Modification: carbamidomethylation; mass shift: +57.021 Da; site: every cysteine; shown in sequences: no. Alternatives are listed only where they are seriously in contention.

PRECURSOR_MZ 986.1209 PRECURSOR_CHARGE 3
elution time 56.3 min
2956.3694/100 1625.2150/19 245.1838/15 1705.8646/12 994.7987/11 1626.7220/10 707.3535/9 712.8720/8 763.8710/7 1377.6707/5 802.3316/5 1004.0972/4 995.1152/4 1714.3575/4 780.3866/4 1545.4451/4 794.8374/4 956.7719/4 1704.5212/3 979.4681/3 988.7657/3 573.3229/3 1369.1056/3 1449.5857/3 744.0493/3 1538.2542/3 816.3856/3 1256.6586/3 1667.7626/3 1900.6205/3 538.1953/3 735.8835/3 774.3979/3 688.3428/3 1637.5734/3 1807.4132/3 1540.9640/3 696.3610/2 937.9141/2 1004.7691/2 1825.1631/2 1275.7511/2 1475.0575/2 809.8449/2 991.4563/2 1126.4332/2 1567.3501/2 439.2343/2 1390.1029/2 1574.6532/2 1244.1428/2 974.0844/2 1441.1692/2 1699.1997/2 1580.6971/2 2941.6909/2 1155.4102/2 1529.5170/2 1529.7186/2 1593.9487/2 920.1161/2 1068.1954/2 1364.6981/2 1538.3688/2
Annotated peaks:
y5 573.32
y6 688.34
y8 979.47
y12 1377.67
b8 991.46
b4-H2O 439.23
Putative IDs:
  LQSQYNEQLMEQSPETAQYDPDLTK (60%)
Measured neutral mass: 2955.341 Da

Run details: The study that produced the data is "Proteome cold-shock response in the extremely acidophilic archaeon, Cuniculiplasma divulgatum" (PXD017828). The sample comes from Cuniculiplasma divulgatum. Sample details: strain: S5 (JCM 30642T); material: cells; medium: modified DSMZ medium 88. The proteins underwent trypsin digestion.